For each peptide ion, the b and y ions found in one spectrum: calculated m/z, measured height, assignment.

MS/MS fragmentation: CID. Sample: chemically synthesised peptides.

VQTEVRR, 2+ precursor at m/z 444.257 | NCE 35
175.119=100.0 = y1
228.134=43.6 = b2
280.169=6.3 = y4++
329.182=16.5 = b3
330.693=30.8 = y5++
331.220=21.2 = y2
357.201=6.8 = b6++
394.722=45.2 = y6++
430.288=69.5 = y3
458.225=7.2 = b4
557.293=3.2 = b5
559.331=15.3 = y4
660.379=87.5 = y5
713.394=66.1 = b6
788.437=1.9 = y6

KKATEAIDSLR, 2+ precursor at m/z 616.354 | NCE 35
175.119=0.8 = y1
257.197=5.1 = b2
288.203=1.2 = y2
302.177=0.3 = y5++
315.184=0.2 = b6++
328.234=2.3 = b3
375.235=26.8 = y3
402.217=0.1 = y7++
429.240=1.8 = b8++
429.282=1.8 = b4
452.740=0.3 = y8++
488.259=0.4 = y9++
490.262=7.2 = y4
529.298=0.3 = b10++
552.306=100.0 = y10++
558.325=8.0 = b5
603.346=6.6 = y5
629.362=2.3 = b6
674.383=16.7 = y6
742.446=4.1 = b7
803.426=11.9 = y7
857.473=20.6 = b8
904.473=23.1 = y8
944.505=1.3 = b9
975.511=60.8 = y9
1057.589=3.2 = b10
1103.605=11.2 = y10

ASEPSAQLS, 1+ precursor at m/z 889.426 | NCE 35
288.119=0.1 = b3
347.193=1.0 = y3
385.172=0.5 = b4
418.230=0.3 = y4
472.204=0.6 = b5
505.262=0.4 = y5
543.241=2.8 = b6
602.314=100.0 = y6
671.299=15.4 = b7
731.357=7.3 = y7
784.384=42.6 = b8
818.389=0.2 = y8

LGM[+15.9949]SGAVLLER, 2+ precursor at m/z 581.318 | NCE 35
171.113=1.9 = b2
175.119=19.9 = y1
304.162=31.6 = y2
315.203=5.3 = y5++
318.148=16.0 = b3
379.232=1.5 = y7++
405.180=14.9 = b4
417.246=63.3 = y3
462.202=17.7 = b5
496.266=71.7 = y9++
524.776=42.9 = y10++
530.330=100.0 = y4
533.239=22.3 = b6
629.398=61.6 = y5
632.307=34.4 = b7
700.435=38.9 = y6
745.391=31.9 = b8
757.457=69.1 = y7
844.489=91.7 = y8
858.475=19.9 = b9
987.518=15.4 = b10
991.524=3.7 = y9
1048.546=11.5 = y10

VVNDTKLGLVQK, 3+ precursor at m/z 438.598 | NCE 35
147.113=0.3 = y1
187.624=0.1 = y3++
199.144=11.2 = b2
244.166=0.2 = y4++
272.676=0.2 = y5++
275.171=0.3 = y2
313.187=1.2 = b3
329.182=1.8 = b6++
329.218=1.8 = y6++
374.240=1.3 = y3
385.724=0.8 = b7++
393.266=0.6 = y7++
414.235=0.5 = b8++
428.214=4.9 = b4
443.790=2.6 = y8++
470.777=0.1 = b9++
487.324=1.1 = y4
501.303=6.0 = y9++
520.311=0.2 = b10++
529.262=0.5 = b5
544.345=4.5 = y5
558.325=100.0 = y10++
584.340=0.3 = b11++
607.859=20.2 = y11++
657.357=4.4 = b6
657.429=4.4 = y6
770.441=0.2 = b7
785.524=0.2 = y7
827.462=0.1 = b8
886.572=0.2 = y8
940.546=0.1 = b9
1001.599=0.1 = y9
1039.615=0.1 = b10

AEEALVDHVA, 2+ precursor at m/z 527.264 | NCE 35
189.123=5.0 = y2
201.087=33.3 = b2
326.182=12.6 = y3
327.184=2.4 = y6++
330.130=16.7 = b3
362.703=0.1 = y7++
401.167=28.9 = b4
427.224=12.6 = y8++
433.206=32.3 = b8++
441.209=74.2 = y4
482.740=73.0 = b9++
491.746=3.0 = y9++
514.251=74.5 = b5
540.278=100.0 = y5
613.319=51.8 = b6
653.362=43.1 = y6
724.399=36.1 = y7
728.346=9.1 = b7
853.441=58.6 = y8
865.405=40.5 = b8
964.473=8.3 = b9
982.484=0.2 = y9

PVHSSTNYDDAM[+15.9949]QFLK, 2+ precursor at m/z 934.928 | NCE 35
334.187=6.3 = b3
407.265=4.1 = y3
421.219=4.8 = b4
443.706=3.6 = b8++
492.229=0.5 = y8++
501.220=0.4 = b9++
508.251=2.9 = b5
535.324=3.8 = y4
558.733=0.3 = b10++
594.252=0.8 = b11++
609.299=4.2 = b6
667.770=0.8 = b12++
681.306=2.3 = y11++
682.359=2.6 = y5
723.342=9.6 = b7
731.799=0.9 = b13++
753.396=18.9 = y6
768.338=1.2 = y13++
805.333=23.1 = b14++
836.867=100.0 = y14++
861.875=8.9 = b15++
868.423=18.4 = y7
886.401=20.3 = y15++
886.405=20.3 = b8
983.450=17.6 = y8
1001.432=13.6 = b9
1116.459=16.8 = b10
1146.514=11.0 = y9
1187.496=5.7 = b11
1260.557=11.4 = y10
1334.532=3.4 = b12
1361.604=12.2 = y11
1448.636=13.3 = y12
1462.590=3.8 = b13
1535.668=18.9 = y13
1609.659=2.9 = b14
1672.727=1.0 = y14
1722.743=1.3 = b15

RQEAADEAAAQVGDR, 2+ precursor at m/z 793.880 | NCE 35
285.167=2.9 = b2
290.146=0.3 = y2
347.167=1.7 = y3
394.206=0.1 = y8++
400.680=0.9 = b7++
414.210=8.0 = b3
436.199=2.2 = b8++
446.236=2.6 = y4
471.717=2.9 = b9++
485.247=2.2 = b4
507.236=1.5 = b10++
556.284=5.5 = b5
571.265=0.4 = b11++
574.294=5.1 = y5
620.799=1.2 = b12++
645.331=3.9 = y6
649.310=0.2 = b13++
671.311=97.9 = b6
706.824=0.8 = b14++
715.829=0.3 = y14++
716.369=5.2 = y7
787.406=14.6 = y8
800.353=7.2 = b7
871.390=6.7 = b8
916.448=100.0 = y9
942.428=9.1 = b9
1013.465=10.5 = b10
1031.475=6.0 = y10
1102.512=5.0 = y11
1141.523=12.1 = b11
1173.549=20.1 = y12
1240.592=6.9 = b12
1297.613=2.0 = b13
1302.592=6.3 = y13
1412.640=39.4 = b14
1430.651=9.4 = y14

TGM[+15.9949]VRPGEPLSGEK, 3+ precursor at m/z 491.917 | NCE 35
147.113=0.5 = y1
159.076=4.7 = b2
276.155=0.3 = y2
281.144=7.4 = b5++
306.112=6.5 = b3
315.676=23.8 = y6++
329.671=1.4 = b6++
333.177=1.8 = y3
358.181=0.9 = b7++
380.198=0.2 = y7++
405.180=3.4 = b4
408.709=1.2 = y8++
420.209=8.0 = y4
422.703=26.8 = b8++
457.235=9.2 = y9++
471.229=50.2 = b9++
527.771=2.3 = b10++
533.293=3.6 = y5
535.285=32.6 = y10++
561.281=5.2 = b5
571.287=1.8 = b11++
584.820=100.0 = y11++
599.798=0.6 = b12++
630.346=23.7 = y6
664.319=1.2 = b13++
686.848=66.9 = y13++
715.356=0.8 = b7
759.388=0.9 = y7
816.410=1.3 = y8
844.398=10.0 = b8
913.463=5.8 = y9
941.451=0.1 = b9
1054.535=0.2 = b10
1069.564=0.1 = y10
1141.567=0.1 = b11

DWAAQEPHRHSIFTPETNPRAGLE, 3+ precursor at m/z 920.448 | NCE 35
302.114=5.4 = b2
373.151=2.7 = b3
444.188=3.6 = b4
542.275=14.0 = y10++
545.304=1.1 = y5
572.246=2.4 = b5
614.784=3.0 = b10++
642.357=13.7 = y6
658.300=28.3 = b11++
666.333=1.7 = y12++
701.289=20.0 = b6
714.842=32.0 = b12++
722.875=1.4 = y13++
766.391=9.3 = y14++
788.376=56.2 = b13++
798.342=6.1 = b7
834.921=19.5 = y15++
838.900=24.6 = b14++
857.448=27.8 = y8
935.401=8.9 = b8
951.948=3.2 = b16++
986.490=10.9 = y9
1002.472=4.6 = b17++
1083.543=100.0 = y10
1091.502=19.9 = b9
1158.578=3.7 = y20++
1184.591=30.8 = y11
1221.589=2.6 = b21++
1228.561=6.1 = b10
1250.099=1.6 = b22++
1306.641=17.2 = b23++
1315.593=4.2 = b11
1331.659=20.6 = y12
1428.677=2.5 = b12
1444.743=7.1 = y13
1531.775=2.3 = y14
1676.793=1.0 = b14

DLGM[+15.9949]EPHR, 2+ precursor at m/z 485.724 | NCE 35
175.119=12.6 = y1
229.118=14.9 = b2
286.140=10.3 = b3
312.178=5.0 = y2
343.158=7.4 = y5++
371.669=100.0 = y6++
398.668=0.8 = b7++
409.231=66.3 = y3
428.211=76.9 = y7++
433.175=24.4 = b4
538.273=38.4 = y4
562.218=16.4 = b5
659.271=1.4 = b6
685.309=11.6 = y5
742.330=93.6 = y6
796.329=18.8 = b7
855.414=0.1 = y7